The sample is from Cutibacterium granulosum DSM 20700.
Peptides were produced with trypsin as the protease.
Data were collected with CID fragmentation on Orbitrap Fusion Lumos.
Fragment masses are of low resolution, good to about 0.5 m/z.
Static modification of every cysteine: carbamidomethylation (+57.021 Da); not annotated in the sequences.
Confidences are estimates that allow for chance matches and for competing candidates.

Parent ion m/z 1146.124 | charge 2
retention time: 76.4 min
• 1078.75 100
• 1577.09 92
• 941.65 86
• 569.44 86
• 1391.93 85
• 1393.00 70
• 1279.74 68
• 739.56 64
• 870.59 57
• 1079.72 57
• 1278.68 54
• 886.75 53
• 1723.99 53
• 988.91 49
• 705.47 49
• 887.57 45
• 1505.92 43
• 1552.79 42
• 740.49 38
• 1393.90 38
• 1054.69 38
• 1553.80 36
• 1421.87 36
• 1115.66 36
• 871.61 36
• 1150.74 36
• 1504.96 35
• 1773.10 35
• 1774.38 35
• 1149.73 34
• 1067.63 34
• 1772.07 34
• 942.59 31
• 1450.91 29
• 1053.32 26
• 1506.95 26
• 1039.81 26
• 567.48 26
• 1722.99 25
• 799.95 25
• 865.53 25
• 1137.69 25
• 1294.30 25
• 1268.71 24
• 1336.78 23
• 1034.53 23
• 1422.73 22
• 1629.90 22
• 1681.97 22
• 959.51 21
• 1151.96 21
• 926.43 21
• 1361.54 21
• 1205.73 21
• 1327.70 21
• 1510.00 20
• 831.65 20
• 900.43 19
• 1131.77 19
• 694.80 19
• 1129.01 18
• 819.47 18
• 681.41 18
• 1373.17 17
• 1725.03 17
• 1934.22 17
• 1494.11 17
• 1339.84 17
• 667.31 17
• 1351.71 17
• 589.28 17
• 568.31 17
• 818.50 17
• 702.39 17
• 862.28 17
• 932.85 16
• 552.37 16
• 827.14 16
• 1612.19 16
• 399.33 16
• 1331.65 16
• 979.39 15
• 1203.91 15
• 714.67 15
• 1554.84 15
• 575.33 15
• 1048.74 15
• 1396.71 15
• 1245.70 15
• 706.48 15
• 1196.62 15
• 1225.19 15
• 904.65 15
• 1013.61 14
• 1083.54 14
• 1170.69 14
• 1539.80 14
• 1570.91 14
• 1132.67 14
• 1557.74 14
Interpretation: WEGFPVAILEAHAMGLPIIAR
How sure: 0.99
Mods: none | Calculated monoisotopic mass: 2290.2296 Da | Matched intensity: 43% | Source protein: Group 1 glycosyl transferase (H641_07722, U1F9J6) | Protein positions: 275-295 | Organism: Cutibacterium granulosum | Observed mass: 2290.233 Da | Residues the ladder does not order: G3-F4, P5-A7, G15-L16, P17-R21
Peak assignments: 1078.75: y10 | 941.65: y9 | 569.44: y5 | 1391.93: y13 | 1393.00: y13 13C | 739.56: y7 | 870.59: y8 | 1079.72: y10 13C | 1278.68: y12 | 886.75: y17++ | 988.91: y19++ | 1552.79: b14 | 740.49: y7 13C | 1553.80: b14 13C | 1421.87: b13 | 871.61: y8 13C | 1504.96: y14 | 1773.10: y17 13C | 1149.73: y11 | 1772.07: y17 | 942.59: y9 13C | 1053.32: y20++ | 1722.99: b16 | 1422.73: b13 13C | 900.43: b8 | 589.28: a5 | 575.33: y11++ | 1013.61: b9